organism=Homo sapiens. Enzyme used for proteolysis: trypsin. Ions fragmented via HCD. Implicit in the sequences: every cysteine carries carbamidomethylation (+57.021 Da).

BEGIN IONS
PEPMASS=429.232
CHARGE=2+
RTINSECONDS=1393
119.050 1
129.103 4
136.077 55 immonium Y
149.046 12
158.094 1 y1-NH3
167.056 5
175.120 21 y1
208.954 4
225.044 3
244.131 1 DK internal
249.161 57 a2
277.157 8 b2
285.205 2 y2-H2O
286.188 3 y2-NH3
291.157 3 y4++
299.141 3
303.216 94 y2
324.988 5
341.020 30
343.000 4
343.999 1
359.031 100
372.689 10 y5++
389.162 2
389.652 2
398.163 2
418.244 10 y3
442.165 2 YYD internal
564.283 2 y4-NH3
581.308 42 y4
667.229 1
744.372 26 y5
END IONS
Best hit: LYYDKR
Conf.: confident, 99%
Modifications: none; Elemental formula: C40H60N10O11; Bond coverage: 5 of 5; From protein: Sin3 histone deacetylase corepressor complex component SDS3 (SUDS3, Q9H7L9); Residues: 262-267; Organism: Homo sapiens; Precursor neutral mass: 856.449 Da; Order taken from the database: none